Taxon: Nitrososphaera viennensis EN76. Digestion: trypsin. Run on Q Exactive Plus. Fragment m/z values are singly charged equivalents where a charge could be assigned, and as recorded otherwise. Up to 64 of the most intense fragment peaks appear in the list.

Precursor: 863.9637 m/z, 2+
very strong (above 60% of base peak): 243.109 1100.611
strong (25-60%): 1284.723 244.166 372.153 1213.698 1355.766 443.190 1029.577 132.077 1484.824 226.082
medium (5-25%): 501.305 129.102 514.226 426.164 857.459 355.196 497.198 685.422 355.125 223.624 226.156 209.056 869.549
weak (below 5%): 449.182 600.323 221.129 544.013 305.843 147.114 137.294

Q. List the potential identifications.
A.
1) NQEAALAC(cam)ALALKEPK (99%)

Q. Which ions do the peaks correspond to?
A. 129.102 -> y1-H2O+, 147.114 -> y1+, 226.082 -> b2-NH3+, 226.156 -> y2-H2O+, 243.109 -> b2+, 244.166 -> y2+, 355.125 -> b3-NH3+, 355.196 -> y3-H2O+, 372.153 -> b3+, 426.164 -> b4-NH3+, 443.190 -> b4+, 497.198 -> b5-NH3+, 501.305 -> y4+, 514.226 -> b5+, 685.422 -> y6+, 869.549 -> y8+, 1029.577 -> y9+, 1100.611 -> y10+, 1213.698 -> y11+, 1284.723 -> y12+, 1355.766 -> y13+, 1484.824 -> y14+

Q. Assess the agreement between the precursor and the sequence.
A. Theoretical m/z 863.9615; mass error +2.6 ppm.

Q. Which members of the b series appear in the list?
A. b2, b3, b4 and b5.